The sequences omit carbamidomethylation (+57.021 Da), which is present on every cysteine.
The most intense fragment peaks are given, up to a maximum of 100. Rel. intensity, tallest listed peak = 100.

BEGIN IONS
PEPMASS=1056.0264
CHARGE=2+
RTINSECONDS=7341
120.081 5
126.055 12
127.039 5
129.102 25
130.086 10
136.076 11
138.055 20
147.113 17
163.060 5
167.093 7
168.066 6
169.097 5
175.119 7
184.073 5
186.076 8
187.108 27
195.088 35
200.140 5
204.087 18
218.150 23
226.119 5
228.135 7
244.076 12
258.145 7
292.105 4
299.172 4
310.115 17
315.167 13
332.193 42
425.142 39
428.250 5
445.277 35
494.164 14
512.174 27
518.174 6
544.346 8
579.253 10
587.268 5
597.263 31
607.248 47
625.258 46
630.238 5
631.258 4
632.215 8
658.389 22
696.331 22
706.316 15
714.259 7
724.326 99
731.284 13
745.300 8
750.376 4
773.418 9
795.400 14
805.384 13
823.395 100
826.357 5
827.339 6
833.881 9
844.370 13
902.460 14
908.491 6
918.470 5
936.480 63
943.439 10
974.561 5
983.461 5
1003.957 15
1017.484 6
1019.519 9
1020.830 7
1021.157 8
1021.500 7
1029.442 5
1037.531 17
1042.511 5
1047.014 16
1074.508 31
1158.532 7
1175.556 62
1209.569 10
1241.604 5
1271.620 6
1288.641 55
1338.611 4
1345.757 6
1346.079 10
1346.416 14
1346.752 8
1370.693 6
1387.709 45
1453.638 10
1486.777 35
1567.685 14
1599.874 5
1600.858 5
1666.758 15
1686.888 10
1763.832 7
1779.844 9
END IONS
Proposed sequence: HGDDSIVVITGDEDNVLNAK
Match confidence: high
Runners-up: none
Chemical formula: C88H143N25O35 | Precursor error: +9.7 ppm | Explained intensity: 77% | Neutral mass: 2110.038 Da | Stretches of unproven order: H1-G2
Peak annotations: 129.102 -> y(1)-H2O, 130.086 -> y(1)-NH3, 147.113 -> y(1), 167.093 -> a(2), 195.088 -> b(2), 200.140 -> y(2)-H2O, 218.150 -> y(2), 228.135 -> int. LN, 292.105 -> b(3)-H2O, 299.172 -> int. LNA, 310.115 -> b(3), 315.167 -> y(3)-NH3, 332.193 -> y(3), 425.142 -> b(4), 428.250 -> y(4)-NH3, 445.277 -> y(4), 494.164 -> b(5)-H2O, 512.174 -> b(5), 544.346 -> y(5), 597.263 -> a(6), 607.248 -> b(6)-H2O, 625.258 -> b(6), 658.389 -> y(6), 696.331 -> a(7), 706.316 -> b(7)-H2O, 724.326 -> b(7), 773.418 -> y(7), 795.400 -> a(8), 805.384 -> b(8)-H2O, 823.395 -> b(8), 833.881 -> b(16)^2, 902.460 -> y(8), 908.491 -> a(9), 918.470 -> b(9)-H2O, 936.480 -> b(9), 1017.484 -> y(9), 1019.519 -> b(10)-H2O, 1037.531 -> b(10), 1047.014 -> p-H2O^2, 1074.508 -> y(10), 1158.532 -> y(11)-NH3, 1175.556 -> y(11), 1209.569 -> b(12), 1271.620 -> y(12)-NH3, 1288.641 -> y(12), 1338.611 -> b(13), 1370.693 -> y(13)-NH3, 1387.709 -> y(13), 1453.638 -> b(14), 1486.777 -> y(14), 1567.685 -> b(15), 1599.874 -> y(15), 1666.758 -> b(16), 1686.888 -> y(16), 1779.844 -> b(17)

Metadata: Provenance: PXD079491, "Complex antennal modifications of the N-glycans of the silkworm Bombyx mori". organism=Bombyx mori. Recorded for this sample: extract: HILIC glycopeptide enrichment, trypsin in-solution digest. Protein cleavage by trypsin. Recorded with HCD fragmentation (instrument: Q Exactive HF).